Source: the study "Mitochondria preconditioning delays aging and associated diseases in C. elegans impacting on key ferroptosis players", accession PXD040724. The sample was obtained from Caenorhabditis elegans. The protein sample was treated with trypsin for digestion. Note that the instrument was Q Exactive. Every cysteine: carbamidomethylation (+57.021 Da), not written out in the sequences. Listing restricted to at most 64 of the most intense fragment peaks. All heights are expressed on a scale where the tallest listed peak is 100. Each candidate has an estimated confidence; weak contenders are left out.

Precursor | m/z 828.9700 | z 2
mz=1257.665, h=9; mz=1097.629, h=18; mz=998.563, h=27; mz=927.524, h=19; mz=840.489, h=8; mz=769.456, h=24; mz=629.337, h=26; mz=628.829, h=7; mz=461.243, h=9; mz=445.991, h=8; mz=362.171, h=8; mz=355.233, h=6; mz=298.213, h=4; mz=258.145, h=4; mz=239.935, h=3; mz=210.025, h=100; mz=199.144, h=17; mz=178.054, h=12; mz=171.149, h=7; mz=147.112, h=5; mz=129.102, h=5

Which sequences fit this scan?
VVVDFVASAPNQLGIK (prob. 0.99)

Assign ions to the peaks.
m/z 129.102: y1-H2O
m/z 147.112: y1
m/z 171.149: a2
m/z 199.144: b2
m/z 258.145: int. VAS
m/z 298.213: b3
m/z 362.171: int. VDF
m/z 769.456: y7
m/z 840.489: y8
m/z 927.524: y9
m/z 998.563: y10
m/z 1097.629: y11